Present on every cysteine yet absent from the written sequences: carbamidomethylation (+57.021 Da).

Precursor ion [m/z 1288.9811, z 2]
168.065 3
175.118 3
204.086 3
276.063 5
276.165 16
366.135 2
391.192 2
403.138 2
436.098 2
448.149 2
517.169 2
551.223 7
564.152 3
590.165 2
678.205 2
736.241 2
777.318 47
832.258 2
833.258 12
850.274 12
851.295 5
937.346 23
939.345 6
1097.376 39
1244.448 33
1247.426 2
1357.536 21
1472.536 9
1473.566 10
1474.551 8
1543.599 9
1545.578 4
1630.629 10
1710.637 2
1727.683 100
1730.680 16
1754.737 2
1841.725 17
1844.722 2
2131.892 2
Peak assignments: 175.118 y(1); 276.063 internal CD; 276.165 y(2); 391.192 y(3); 403.138 internal CQN; 436.098 internal CDC; 448.149 b(4); 551.223 y(4); 564.152 internal CDCQ; 590.165 b(5)-H2O; 736.241 b(6); 777.318 y(6); 832.258 b(7)-H2O; 833.258 b(7)-NH3; 850.274 b(7); 937.346 y(7); 1097.376 y(8); 1244.448 y(9); 1357.536 y(10); 1543.599 y(12); 1630.629 y(13); 1710.637 y(14)-NH3; 1727.683 y(14); 1841.725 y(15)
Leading candidate: TACDCQNPSADLFCCPECDTR (near certain)
Formula: C99H153N31O40S5
Intensity explained: 83%
Backbone bonds with an ion: 14 of 20
Protein: Protein kinase C-binding protein NELL1 (NELL1, Q92832)

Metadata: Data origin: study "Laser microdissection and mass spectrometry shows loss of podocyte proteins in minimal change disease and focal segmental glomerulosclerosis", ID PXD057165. The sample material stems from Homo sapiens. Recorded for this sample: material: kidney glomeruli (laser-microdissected, FFPE biopsy); clinical group: membranous nephropathy. Peptides were generated by digestion with trypsin. Note that the instrument was Q Exactive.